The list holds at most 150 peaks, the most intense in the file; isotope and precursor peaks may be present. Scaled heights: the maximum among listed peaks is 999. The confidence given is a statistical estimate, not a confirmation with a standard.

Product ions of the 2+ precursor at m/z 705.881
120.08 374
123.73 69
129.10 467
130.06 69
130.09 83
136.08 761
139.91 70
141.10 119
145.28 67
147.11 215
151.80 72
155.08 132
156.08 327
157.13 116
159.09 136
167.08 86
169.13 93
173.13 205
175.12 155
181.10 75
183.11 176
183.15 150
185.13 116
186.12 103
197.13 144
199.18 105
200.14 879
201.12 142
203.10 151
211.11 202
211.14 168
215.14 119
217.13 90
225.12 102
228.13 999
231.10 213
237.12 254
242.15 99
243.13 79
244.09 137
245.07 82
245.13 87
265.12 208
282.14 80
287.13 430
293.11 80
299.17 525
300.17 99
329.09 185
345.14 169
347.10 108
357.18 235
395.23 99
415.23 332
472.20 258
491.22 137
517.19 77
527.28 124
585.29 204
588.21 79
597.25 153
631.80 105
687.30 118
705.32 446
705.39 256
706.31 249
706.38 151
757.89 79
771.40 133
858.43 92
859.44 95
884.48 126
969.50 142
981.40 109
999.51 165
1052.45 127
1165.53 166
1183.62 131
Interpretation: NLALDINELKPGN, probability 99%
Modified residues: none
Formula: C61H103N17O21
From protein: CCR4-NOT transcription complex subunit 1 (CNOT1, A5YKK6)
Residues: 1289-1301
Neutral mass: 1409.747 Da
Cleavage: one end was not made by the enzyme
Order not fixed by the main ion series: N1-L2, N7-L9, P11-N13
Identified fragments: 287.13 = y3; 415.23 = y4; 771.40 = y7; 884.48 = y8; 999.51 = y9; 1183.62 = y11; 228.13 = b2; 299.17 = b3; 527.28 = b5; 211.11 = b2-NH3; 282.14 = b3-NH3; 395.23 = b4-NH3; 200.14 = a2; 357.18 = int INE; 472.20 = int DINE; 300.17 = b3 iso1

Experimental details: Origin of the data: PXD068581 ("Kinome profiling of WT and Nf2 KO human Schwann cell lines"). Sample source (organism): Homo sapiens. Sample conditions: strain: hTERT ipn02.3 2lambda Schwann cell line; material: cultured Schwann cells; genotype: NF2 knockout; clone: NF2 knockout clone 3; medium: DMEM with 10% fetal bovine serum; extract: multiplexed kinase inhibitor bead (MIB) enrichment. Proteolysis was carried out with trypsin. Tandem mass spectra were obtained on Q Exactive HF by means of HCD fragmentation.